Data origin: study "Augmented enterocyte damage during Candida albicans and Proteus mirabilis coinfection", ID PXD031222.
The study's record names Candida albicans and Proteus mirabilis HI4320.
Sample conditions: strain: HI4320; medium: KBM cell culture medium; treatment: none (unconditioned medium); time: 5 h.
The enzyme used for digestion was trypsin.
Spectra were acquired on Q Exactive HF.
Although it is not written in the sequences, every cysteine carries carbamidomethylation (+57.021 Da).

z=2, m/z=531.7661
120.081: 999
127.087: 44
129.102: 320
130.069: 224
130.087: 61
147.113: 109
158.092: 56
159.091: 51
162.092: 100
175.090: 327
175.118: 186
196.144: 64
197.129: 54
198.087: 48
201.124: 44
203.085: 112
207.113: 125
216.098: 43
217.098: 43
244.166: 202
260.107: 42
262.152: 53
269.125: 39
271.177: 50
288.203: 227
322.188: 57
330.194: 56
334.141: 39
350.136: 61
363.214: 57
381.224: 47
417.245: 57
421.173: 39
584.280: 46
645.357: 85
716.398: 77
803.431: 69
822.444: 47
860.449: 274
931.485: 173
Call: MAGSADIEIR
Assignment confidence: 0.99
Modifications: none; Formula: C43H75N13O16S; Calculated monoisotopic mass: 1061.5175 Da; Precursor mass error: +0.1 ppm; Backbone bonds with an ion: 8 of 9; Measured neutral mass: 1061.518 Da
Annotation:
175.12: y1
288.20: y2
417.25: y3
645.36: y5
716.40: y6
803.43: y7
860.45: y8
931.49: y9
203.09: b2
260.11: b3
158.09: y1-NH3
271.18: y2-NH3
175.09: a2
198.09: int. AGS-H2O
216.10: int. AGS